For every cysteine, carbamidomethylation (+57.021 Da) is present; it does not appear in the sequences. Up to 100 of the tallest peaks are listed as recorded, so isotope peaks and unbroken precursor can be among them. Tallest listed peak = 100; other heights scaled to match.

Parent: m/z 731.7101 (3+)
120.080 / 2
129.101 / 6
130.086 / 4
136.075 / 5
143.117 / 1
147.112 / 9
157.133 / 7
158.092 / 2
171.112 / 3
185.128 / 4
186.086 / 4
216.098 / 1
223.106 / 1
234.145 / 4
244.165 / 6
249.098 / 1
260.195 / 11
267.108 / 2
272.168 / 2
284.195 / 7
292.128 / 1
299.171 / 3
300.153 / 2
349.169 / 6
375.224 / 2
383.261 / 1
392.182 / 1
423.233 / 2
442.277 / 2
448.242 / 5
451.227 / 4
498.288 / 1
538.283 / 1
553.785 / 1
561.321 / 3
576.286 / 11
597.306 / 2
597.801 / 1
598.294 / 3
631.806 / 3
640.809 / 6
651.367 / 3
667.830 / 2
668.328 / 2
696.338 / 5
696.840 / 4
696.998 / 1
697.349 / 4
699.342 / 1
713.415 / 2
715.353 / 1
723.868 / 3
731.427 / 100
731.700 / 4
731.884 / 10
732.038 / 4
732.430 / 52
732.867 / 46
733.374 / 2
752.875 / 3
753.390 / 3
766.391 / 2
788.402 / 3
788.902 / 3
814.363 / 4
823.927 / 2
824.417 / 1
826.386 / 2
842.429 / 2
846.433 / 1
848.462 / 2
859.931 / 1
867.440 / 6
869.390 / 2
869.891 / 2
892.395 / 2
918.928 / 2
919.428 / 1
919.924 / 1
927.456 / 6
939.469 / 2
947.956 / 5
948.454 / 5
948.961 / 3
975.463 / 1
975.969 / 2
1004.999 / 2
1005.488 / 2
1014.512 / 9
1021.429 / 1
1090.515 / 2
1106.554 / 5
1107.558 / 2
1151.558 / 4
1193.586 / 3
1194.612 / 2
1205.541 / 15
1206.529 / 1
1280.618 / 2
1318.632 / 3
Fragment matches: imm. F at 120.08 | a2+ at 157.13 | y1-NH3+ at 158.09 | b2+ at 185.13 | a3+ at 244.17 | y2+ at 272.17 | y4+ at 442.28 | y14++ at 667.83 | y14++ M+1 at 668.33 | y15++ at 696.34 | y15++ M+1 at 696.84 | y15++ M+2 at 697.35 | y16++ at 752.88 | y17++ at 788.40 | y17++ M+1 at 788.90 | y18++ at 823.93 | y8+ at 848.46 | y22++ at 1005.00
Interpretation: ALSGFAAALGGGGNNSPTHAGLPR [99%]
Error: -0.1 ppm | Bond coverage: 9 of 23 | From protein: LiPocalin-Related protein (lpr-3, G5EEA2) | Residues: 307-330

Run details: The sample was prepared from Caenorhabditis elegans. Sample details: material: embryos; treatment: heat stress (26 °C); extract: GFP-Trap immunoprecipitation. Digestion: trypsin. The instrument in this experiment was Orbitrap Exploris 480; ions were fragmented by HCD.